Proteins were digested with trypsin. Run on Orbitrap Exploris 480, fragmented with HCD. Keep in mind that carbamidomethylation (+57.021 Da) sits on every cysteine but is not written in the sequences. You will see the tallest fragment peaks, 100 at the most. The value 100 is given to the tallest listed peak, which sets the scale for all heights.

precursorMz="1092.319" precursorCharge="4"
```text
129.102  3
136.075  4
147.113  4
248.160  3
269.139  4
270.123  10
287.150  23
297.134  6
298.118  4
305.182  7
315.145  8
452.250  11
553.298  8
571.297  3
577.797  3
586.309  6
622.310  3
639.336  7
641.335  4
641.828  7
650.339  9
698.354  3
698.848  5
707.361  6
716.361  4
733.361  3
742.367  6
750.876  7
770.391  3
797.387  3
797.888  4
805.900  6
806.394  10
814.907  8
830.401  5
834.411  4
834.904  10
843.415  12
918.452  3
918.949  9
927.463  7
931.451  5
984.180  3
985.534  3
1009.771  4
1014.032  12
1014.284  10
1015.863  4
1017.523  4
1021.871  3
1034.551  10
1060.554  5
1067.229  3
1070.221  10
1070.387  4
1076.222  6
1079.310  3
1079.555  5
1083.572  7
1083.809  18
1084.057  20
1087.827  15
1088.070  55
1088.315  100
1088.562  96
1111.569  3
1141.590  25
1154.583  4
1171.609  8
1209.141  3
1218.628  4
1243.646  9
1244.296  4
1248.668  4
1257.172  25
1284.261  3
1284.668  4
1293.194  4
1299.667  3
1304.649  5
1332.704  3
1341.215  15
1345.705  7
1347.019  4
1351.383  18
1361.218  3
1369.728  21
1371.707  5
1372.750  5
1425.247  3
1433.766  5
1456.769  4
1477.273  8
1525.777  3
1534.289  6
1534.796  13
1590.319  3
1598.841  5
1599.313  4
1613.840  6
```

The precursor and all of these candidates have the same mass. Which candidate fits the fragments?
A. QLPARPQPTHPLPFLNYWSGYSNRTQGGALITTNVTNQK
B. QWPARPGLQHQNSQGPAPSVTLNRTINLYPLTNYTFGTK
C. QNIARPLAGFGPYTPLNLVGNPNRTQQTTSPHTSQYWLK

QWPARPGLQHQNSQGPAPSVTLNRTINLYPLTNYTFGTK (B).

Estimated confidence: 99%
Fragment annotation: y1-H2O at 129.102 | Y immonium at 136.075 | y1 at 147.113 | y2 at 248.160 | a2 at 287.150 | b2-H2O at 297.134 | b2-NH3 at 298.118 | y3 at 305.182 | b2 at 315.145 | y4 at 452.250 | y5 at 553.298 | y10^2 at 571.297 | b10-NH3^2 at 577.797 | b10^2 at 586.309 | b5-NH3 at 622.310 | b5 at 639.336 | b11-H2O^2 at 641.335 | b11-NH3^2 at 641.828 | b11^2 at 650.339 | y6-H2O at 698.354 | b12-NH3^2 at 698.848 | b12^2 at 707.361 | y6 at 716.361 | b13-NH3^2 at 742.367 | b13^2 at 750.876 | b14-H2O^2 at 805.900 | b14-NH3^2 at 806.394 | b14^2 at 814.907 | y7 at 830.401 | b15-H2O^2 at 834.411 | b15-NH3^2 at 834.904 | b15^2 at 843.415 | b17-H2O^2 at 918.452 | b17-NH3^2 at 918.949 | b17^2 at 927.463 | y8 at 931.451 | b9-NH3 at 1017.523 | b9 at 1034.551 | y30^3 at 1111.569 | y10 at 1141.590 | b10-NH3 at 1154.583 | b10 at 1171.609 | y22-NH3^2 at 1248.668 | y22^2 at 1257.172 | b11 at 1299.667 | y11 at 1304.649 | y24-NH3^2 at 1332.704 | y24^2 at 1341.215 | y37^3 at 1351.383 | y25-NH3^2 at 1361.218 | y25^2 at 1369.728 | y26-NH3^2 at 1425.247 | y26^2 at 1433.766 | y27^2 at 1477.273 | y28-NH3^2 at 1525.777 | y28^2 at 1534.289 | y28^2 isotope at 1534.796